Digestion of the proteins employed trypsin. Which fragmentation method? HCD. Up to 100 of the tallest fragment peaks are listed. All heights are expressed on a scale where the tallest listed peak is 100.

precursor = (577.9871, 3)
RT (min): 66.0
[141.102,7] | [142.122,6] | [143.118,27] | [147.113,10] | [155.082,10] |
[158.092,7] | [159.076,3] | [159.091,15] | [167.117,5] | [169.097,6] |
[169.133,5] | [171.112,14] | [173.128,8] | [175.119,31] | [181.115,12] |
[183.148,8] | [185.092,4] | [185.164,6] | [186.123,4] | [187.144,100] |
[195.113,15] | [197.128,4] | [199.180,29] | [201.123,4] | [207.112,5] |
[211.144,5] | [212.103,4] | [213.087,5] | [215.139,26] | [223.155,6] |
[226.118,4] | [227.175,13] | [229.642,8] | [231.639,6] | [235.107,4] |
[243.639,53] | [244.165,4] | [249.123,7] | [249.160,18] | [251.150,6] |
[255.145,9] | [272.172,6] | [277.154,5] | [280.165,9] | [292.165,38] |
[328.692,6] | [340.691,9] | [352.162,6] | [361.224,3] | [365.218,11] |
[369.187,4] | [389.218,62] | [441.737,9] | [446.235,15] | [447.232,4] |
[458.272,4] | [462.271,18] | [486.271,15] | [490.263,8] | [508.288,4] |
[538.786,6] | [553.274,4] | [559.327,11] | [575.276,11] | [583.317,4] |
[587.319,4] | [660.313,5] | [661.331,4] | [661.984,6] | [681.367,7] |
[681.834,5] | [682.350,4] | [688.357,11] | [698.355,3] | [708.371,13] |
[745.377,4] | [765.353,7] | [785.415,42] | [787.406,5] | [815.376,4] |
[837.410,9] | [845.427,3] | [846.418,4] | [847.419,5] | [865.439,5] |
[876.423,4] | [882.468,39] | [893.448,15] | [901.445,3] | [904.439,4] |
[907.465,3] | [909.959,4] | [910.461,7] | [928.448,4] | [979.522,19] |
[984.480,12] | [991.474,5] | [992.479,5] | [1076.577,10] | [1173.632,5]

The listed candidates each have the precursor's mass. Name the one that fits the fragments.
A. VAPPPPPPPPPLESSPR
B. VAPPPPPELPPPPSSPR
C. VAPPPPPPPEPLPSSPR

The answer is A, VAPPPPPPPPPLESSPR.

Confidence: almost certain, 99%
Matched peaks:
a2 143.118
y1-NH3 158.092
b2 171.112
y1 175.119
y2-NH3 255.145
y2 272.172
internal PPP 292.165
b4 365.218
internal PPPP 389.218
y8²⁺ 441.737
y4 446.235
b5 462.271
internal PPPPP 486.271
y9²⁺ 490.263
y10²⁺ 538.786
b6 559.327
y5 575.276
y11²⁺ 587.319
y6 688.357
y7 785.415
y8-NH3 865.439
y8 882.468
y9 979.522
y10 1076.577
y11 1173.632